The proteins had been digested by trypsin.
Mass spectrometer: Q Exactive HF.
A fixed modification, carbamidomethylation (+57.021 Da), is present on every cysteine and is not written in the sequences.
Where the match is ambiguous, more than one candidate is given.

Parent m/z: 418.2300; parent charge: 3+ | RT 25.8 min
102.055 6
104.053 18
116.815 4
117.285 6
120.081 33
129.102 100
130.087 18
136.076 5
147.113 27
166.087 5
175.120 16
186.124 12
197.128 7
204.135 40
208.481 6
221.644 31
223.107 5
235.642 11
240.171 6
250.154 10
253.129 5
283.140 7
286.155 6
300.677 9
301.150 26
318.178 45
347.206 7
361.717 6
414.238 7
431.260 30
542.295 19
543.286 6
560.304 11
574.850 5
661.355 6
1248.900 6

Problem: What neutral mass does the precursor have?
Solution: The m/z less the proton mass (1.00728), all multiplied by 3, is 1251.668 Da.

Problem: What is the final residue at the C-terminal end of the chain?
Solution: That is lysine (K).

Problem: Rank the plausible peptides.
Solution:
- KKFMGTELNGK | 0.99

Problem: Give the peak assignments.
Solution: 147.113 is y1, 204.135 is y2, 318.178 is y3, 431.260 is y4, 560.304 is y5, 661.355 is y6, 129.102 is b2²⁺, 130.087 is y1-NH3, 186.124 is y2-H2O, 301.150 is y3-NH3, 414.238 is y4-NH3, 542.295 is y5-H2O, 240.171 is b2-NH3, 102.055 is immonium E, 104.053 is immonium M, 120.081 is immonium F

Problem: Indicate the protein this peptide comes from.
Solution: D-3-phosphoglycerate dehydrogenase (PHGDH, O43175), residues 136 to 146.

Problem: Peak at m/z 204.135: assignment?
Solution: Peak m/z 204.135 -> y2: the last 2 residues (GK), charge 1+.

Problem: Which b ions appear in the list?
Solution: b2.